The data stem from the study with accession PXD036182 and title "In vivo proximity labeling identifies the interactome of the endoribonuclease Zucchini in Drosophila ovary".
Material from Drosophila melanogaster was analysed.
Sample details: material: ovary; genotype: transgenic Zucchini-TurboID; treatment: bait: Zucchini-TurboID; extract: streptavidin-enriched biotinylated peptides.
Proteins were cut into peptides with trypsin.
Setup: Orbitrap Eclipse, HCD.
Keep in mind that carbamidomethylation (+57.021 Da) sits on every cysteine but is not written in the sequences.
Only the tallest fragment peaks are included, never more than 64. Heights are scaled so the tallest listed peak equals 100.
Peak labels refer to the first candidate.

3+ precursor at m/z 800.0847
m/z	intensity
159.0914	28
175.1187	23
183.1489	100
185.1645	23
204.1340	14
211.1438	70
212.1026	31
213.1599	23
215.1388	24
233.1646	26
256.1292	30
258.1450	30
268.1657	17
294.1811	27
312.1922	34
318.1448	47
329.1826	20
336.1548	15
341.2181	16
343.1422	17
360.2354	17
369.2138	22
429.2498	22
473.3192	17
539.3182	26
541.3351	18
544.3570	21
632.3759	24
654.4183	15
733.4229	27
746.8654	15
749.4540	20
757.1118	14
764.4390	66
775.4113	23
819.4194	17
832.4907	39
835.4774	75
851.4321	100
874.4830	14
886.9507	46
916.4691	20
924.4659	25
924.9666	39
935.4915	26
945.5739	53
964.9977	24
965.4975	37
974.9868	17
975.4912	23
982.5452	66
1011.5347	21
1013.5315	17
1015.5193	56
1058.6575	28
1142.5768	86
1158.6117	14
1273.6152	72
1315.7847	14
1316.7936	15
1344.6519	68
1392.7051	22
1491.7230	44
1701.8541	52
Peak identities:
- y1, 175.12
- y3, 360.24
- y4, 473.32
- y5, 544.36
- y7, 764.44
- y8, 835.48
- y9, 982.55
- y10, 1142.58
- y11, 1273.62
- y12, 1344.65
- y13, 1491.72
- y15, 1701.85
- y15 2+, 851.43
- y16 2+, 886.95
- y18 2+, 965.00
- y19 2+, 1015.52
- b3, 256.13
- b4, 369.21
- a4, 341.22
- PL-CO internal, 183.15
- PL internal, 211.14
- LT internal, 215.14
- TGV internal, 258.15
- VAP internal, 268.17
- PLT-H2O internal, 294.18
- PLT internal, 312.19
- TGVA internal, 329.18
- APIF internal, 429.25
- PLTGVA internal, 539.32
- y18 2+ M+1, 965.50
Sequence: SAPLTGVAPIFAMCFAGYALGKR
Posterior probability: 0.99
Other candidates: none in contention
Modified residues: only the fixed ones
Formula: C110H172N28O28S2
Theoretical neutral mass: 2397.2337 Da
Intensity explained: 63%
Bond coverage: 16 of 22
Source protein: Congested-like trachea protein (colt, Q9VQG4)
Neutral mass: 2397.232 Da
Peptide ends: one end was not made by the enzyme
Order not fixed by the main ion series: S1-P3, G6-V7, P9-I10, G17-Y18, G21-K22